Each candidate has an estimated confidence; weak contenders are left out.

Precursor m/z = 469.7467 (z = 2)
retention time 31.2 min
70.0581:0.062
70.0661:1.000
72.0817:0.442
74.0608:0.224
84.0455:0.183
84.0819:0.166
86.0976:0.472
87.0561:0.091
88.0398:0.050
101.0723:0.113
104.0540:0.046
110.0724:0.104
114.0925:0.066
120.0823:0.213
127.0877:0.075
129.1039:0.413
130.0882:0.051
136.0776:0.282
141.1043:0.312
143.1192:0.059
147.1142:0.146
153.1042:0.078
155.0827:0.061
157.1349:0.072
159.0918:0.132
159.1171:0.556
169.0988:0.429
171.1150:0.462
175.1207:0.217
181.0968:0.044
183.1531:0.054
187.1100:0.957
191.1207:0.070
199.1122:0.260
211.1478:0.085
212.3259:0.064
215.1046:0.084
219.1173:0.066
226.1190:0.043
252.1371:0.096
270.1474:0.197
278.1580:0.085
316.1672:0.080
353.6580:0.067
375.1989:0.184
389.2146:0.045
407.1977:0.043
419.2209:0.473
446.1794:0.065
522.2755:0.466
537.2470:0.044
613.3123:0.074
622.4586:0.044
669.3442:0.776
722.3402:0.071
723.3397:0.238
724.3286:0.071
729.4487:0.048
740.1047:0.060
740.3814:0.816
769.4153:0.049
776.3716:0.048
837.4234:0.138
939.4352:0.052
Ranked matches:
* TPAFFAER [99%]
Chemical formula: C44H63N11O12; Mass error: +13.9 ppm; Share of listed intensity explained: 53%; Backbone bonds with an ion: 6 of 7; Protein: Annexin A11 (ANXA11, P50995); Taxon: Homo sapiens; Neutral mass: 937.479 Da
Annotated peaks: 70.0661 P immonium; 740.3814 y6; 669.3442 y5; 419.2209 y7++; 522.2755 y4; 171.1150 a2; 169.0988 int. PA; 141.1043 int. PA-CO; 199.1122 b2; 74.0608 a1; 175.1207 y1; 120.0823 F immonium; 270.1474 b3; 375.1989 y3; 84.0455 E-H2O immonium; 837.4234 y7; 252.1371 b3-H2O; 316.1672 int. PAF; 191.1207 int. AF-CO; 219.1173 int. AF; 181.0968 b2-H2O

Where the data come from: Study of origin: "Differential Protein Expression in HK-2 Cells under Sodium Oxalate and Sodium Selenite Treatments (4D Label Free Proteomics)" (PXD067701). Organism(s): Homo sapiens. The protease here was trypsin. Instrument: Q Exactive (fragmentation by HCD).